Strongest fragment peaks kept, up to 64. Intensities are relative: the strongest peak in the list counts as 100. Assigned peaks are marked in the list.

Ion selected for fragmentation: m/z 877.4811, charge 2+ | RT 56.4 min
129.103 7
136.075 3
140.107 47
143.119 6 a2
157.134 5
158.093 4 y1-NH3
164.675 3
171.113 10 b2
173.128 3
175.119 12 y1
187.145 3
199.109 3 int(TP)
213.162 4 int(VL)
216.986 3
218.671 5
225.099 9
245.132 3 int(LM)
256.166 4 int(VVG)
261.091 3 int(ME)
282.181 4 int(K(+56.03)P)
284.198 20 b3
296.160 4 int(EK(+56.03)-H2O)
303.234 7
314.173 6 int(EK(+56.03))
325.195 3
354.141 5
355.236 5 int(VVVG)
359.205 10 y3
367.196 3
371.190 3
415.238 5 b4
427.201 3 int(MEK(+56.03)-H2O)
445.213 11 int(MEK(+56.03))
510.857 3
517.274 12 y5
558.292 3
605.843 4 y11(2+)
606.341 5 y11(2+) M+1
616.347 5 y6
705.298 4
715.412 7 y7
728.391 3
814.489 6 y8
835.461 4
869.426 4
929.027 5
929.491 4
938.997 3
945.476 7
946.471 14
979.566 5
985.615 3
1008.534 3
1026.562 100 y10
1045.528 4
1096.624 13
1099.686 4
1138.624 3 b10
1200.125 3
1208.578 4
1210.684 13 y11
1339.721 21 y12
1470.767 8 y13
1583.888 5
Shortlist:
- AVLMEK(+56.03)PDVVVGTPSR (fairly confident)
Chemical formula: C77H132N20O24S; Monoisotopic mass: 1752.9444 Da; Error: +1.8 ppm; Measured neutral mass: 1752.948 Da; Residues the ladder does not order: A1-V2, P7-D8, G12-T13, P14-S15

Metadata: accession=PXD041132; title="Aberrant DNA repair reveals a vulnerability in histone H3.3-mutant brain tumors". The sample originates from Homo sapiens. Sample details: strain: U2OS; material: cells (histone gel bands from total extract). Protease for the digest: trypsin. Data were collected with HCD fragmentation on Q Exactive HF.